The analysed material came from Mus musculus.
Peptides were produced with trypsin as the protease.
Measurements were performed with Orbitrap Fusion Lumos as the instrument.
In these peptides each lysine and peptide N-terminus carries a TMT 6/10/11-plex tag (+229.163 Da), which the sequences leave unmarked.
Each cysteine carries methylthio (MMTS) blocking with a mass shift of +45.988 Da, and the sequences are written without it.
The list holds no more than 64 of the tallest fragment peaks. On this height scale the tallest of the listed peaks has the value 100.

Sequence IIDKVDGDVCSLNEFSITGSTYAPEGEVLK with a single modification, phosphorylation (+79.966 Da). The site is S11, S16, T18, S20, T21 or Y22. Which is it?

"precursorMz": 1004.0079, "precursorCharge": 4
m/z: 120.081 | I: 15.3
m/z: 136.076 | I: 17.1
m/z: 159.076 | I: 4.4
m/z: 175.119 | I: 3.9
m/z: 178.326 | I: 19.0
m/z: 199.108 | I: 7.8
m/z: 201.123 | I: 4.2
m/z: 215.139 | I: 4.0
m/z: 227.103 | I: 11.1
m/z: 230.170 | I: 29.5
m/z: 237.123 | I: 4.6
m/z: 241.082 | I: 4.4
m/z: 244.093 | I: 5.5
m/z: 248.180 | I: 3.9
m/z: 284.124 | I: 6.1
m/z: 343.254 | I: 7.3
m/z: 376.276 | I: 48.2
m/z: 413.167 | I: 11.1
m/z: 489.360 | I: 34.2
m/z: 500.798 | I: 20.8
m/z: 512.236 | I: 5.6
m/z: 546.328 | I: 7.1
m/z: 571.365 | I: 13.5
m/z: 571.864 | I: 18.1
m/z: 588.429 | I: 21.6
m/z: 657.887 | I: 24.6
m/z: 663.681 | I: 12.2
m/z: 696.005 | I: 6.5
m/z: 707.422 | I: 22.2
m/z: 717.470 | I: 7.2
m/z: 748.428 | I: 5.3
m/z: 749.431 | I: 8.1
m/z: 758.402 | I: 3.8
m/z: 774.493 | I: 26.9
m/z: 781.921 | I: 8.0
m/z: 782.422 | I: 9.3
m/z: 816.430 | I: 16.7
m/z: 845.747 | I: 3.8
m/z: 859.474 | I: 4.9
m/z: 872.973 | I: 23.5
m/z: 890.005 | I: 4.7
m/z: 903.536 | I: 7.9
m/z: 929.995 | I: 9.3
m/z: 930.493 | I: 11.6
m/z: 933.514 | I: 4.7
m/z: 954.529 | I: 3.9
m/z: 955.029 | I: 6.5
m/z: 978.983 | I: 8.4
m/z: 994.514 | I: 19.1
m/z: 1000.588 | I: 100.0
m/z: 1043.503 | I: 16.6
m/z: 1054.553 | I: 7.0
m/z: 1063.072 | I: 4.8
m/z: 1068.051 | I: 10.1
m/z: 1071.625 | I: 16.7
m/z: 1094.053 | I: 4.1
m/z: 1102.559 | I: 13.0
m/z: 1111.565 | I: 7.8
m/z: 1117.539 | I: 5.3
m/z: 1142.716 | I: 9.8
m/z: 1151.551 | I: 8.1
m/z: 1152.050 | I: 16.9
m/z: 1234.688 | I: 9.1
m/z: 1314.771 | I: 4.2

The modified site is S11, giving IIDKVDGDVCS(ph)LNEFSITGSTYAPEGEVLK. Ion(s) b(13)++ at 978.983 and b(14)++ at 1043.503: match for S11, no match for S16. For b(13)++ at 978.983 and b(14)++ at 1043.503, S11 gives a match and placement on T18 gives none. For b(13)++ at 978.983 and b(14)++ at 1043.503, S11 gives a match and placement on S20 gives none.

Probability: 0.99
Ion assignments: [(120.081, "immonium F"), (136.076, "immonium Y"), (159.076, "int TG"), (199.108, "int PE-CO"), (201.123, "int SI"), (215.139, "int IT"), (227.103, "int PE"), (230.170, "whole tag"), (244.093, "int NE"), (284.124, "int PEG"), (343.254, "b(1)"), (376.276, "y(1)"), (413.167, "int PEGE"), (489.360, "y(2)"), (500.798, "y(7)++"), (512.236, "int PEGEV"), (571.365, "b(3)"), (571.864, "b(6)++"), (588.429, "y(3)"), (657.887, "b(8)++"), (707.422, "b(9)++"), (717.470, "y(4)"), (774.493, "y(5)"), (781.921, "b(10)++"), (782.422, "b(10)++ 13C"), (816.430, "b(11)-H3PO4++"), (872.973, "b(12)-H3PO4++"), (903.536, "y(6)"), (929.995, "b(13)-H3PO4++"), (930.493, "b(13)-H3PO4++ 13C"), (978.983, "b(13)++"), (994.514, "b(14)-H3PO4++"), (1000.588, "y(7)"), (1043.503, "b(14)++"), (1068.051, "b(15)-H3PO4++"), (1071.625, "y(8)"), (1111.565, "b(16)-H3PO4++"), (1142.716, "b(6)"), (1151.551, "b(16)-H2O++"), (1152.050, "b(16)-NH3++"), (1234.688, "y(9)"), (1314.771, "b(8)")]